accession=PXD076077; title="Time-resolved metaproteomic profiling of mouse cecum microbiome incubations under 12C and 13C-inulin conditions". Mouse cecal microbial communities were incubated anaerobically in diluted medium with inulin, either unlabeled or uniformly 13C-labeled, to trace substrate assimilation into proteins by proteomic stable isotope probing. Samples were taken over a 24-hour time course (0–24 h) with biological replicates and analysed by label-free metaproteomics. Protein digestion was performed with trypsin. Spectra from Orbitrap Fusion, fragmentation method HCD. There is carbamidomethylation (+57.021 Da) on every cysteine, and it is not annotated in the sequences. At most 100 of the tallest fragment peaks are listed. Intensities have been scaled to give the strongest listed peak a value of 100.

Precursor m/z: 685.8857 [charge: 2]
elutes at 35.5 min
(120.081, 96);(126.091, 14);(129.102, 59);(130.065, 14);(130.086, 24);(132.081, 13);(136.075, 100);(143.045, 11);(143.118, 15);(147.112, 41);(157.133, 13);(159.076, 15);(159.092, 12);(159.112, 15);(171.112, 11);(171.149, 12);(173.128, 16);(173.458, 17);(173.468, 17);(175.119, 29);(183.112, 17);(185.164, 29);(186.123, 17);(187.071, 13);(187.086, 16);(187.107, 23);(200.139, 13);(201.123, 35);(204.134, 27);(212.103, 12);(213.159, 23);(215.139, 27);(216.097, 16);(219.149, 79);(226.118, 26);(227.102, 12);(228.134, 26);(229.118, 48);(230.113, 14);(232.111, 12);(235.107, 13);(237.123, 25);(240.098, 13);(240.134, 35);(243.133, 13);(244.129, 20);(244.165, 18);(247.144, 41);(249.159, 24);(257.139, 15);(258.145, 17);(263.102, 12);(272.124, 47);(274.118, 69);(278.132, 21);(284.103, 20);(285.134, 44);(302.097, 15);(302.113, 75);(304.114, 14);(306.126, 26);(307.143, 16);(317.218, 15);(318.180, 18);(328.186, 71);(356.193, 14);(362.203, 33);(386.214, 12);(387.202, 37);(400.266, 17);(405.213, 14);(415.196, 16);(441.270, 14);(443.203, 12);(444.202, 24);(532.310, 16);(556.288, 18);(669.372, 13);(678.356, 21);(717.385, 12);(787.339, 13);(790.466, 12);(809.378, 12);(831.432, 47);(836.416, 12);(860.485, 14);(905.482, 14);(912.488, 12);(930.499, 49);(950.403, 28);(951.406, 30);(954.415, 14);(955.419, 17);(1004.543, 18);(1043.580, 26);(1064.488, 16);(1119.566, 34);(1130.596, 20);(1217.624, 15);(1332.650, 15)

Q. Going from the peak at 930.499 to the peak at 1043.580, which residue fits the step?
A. Here the gap is 113.081, a match for leucine or isoleucine (L/I) with its residue mass of 113.084.

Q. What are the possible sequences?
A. IDVLVNNAGISQK (99%)

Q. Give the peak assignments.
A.
- 328.186: b3
- 129.102: y1-H2O
- 930.499: y9
- 229.118: b2
- 831.432: y8
- 147.112: y1
- 201.123: a2
- 362.203: y3
- 1043.580: y10
- 130.086: y1-NH3
- 258.145: y2-NH3
- 532.310: y5
- 441.270: b4
- 912.488: y9-H2O
- 717.385: y7

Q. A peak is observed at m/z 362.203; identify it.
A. What appears at m/z 362.203 is y3, namely the last 3 residues (SQK), charge 1+.

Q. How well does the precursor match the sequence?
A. A theoretical m/z of 685.8855 puts the error at +0.2 ppm.

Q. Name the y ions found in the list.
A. y1, y3, y5, y7, y8, y9 and y10.

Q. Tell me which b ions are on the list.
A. b2, b3 and b4.